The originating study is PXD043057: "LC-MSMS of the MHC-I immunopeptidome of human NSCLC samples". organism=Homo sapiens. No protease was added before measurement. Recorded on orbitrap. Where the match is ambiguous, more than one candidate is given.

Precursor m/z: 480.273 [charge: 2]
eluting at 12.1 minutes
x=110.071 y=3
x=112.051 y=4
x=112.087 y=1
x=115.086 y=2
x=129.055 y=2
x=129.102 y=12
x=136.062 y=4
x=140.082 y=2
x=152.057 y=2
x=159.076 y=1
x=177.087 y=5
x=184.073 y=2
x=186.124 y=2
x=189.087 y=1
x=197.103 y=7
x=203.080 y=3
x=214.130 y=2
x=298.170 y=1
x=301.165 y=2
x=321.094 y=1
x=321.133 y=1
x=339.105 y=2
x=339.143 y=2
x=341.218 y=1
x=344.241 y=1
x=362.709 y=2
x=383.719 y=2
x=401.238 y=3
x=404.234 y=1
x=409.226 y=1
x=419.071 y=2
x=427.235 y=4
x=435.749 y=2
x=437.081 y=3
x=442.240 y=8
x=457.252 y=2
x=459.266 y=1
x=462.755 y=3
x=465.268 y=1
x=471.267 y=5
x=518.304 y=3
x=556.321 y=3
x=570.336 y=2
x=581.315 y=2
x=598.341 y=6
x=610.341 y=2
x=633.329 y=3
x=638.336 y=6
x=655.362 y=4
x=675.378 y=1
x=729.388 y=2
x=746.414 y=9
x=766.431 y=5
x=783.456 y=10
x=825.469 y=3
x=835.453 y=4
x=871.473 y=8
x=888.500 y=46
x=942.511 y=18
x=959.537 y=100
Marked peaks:
  112.087 imm R-NH3
  159.076 y_2-H2O
  177.087 y_2
  197.103 b_2-NH3
  214.130 b_2
  383.719 b_7-NH3²⁺
  427.235 b_8-NH3²⁺
  435.749 b_8²⁺
  442.240 b_4
  457.252 int(DRGK)
  471.267 prec-H2O²⁺
  518.304 y_5
  581.315 b_5-NH3
  598.341 b_5
  633.329 y_6
  638.336 b_6-NH3
  655.362 b_6
  729.388 y_7-NH3
  746.414 y_7
  766.431 b_7-NH3
  783.456 b_7
  959.537 prec
Peptide: GRLDRGKSA, almost certain, 99%
Modifications: none; Calculated monoisotopic mass: 958.5308 Da; Intensity explained: 55%; Bond coverage: 7 of 8; From protein: Integrin alpha-V (ITGAV, P06756); Location: 917-925; Organism: Homo sapiens; Measured neutral mass: 958.531 Da